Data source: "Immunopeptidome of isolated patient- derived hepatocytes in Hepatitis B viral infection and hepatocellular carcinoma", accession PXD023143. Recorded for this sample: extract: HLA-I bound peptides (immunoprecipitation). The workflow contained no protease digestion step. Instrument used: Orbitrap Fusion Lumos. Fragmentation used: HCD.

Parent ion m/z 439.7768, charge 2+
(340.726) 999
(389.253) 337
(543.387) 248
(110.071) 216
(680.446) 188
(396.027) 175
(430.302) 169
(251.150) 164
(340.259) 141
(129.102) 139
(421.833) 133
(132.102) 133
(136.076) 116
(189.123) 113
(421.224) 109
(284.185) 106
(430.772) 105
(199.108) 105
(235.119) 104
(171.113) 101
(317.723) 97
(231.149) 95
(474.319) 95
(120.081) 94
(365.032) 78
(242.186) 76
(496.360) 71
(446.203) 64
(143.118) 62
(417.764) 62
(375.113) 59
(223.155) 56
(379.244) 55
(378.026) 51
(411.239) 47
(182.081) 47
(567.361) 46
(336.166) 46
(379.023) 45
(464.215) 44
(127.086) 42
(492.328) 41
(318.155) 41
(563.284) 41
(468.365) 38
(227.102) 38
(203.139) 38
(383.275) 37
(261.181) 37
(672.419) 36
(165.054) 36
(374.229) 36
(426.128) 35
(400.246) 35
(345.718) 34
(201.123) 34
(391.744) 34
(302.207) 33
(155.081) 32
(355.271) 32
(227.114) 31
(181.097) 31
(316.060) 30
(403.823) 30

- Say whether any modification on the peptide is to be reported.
  No, none to report.

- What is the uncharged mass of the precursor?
  The expression (m/z − 1.00728) × 2 evaluates to 877.539 Da.

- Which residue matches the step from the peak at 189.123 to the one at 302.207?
  The gap amounts to 113.084; the matching residue is leucine or isoleucine (L/I) at residue mass 113.084.

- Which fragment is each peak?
  110.071: immonium H | 132.102: y1 | 171.113: a2 | 181.097: b2-H2O | 189.123: y2 | 199.108: b2 | 223.155: int(HL-CO) | 235.119: int(PH) | 242.186: int(LK) | 251.150: int(HL) | 302.207: y3 | 318.155: b3-H2O | 336.166: b3 | 340.726: y6++ | 345.718: b6++ | 355.271: int(LKL) | 374.229: b7++ | 379.244: int(HLK) | 389.253: y7++ | 430.302: y4 | 430.772: precursor-H2O++ | 492.328: int(HLKL) | 543.387: y5 | 672.419: b6-H2O | 680.446: y6

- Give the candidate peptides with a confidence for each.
  - TPHLKLGL - 99%

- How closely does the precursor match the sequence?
  The m/z should be 439.7765 in theory, so the error is +0.6 ppm.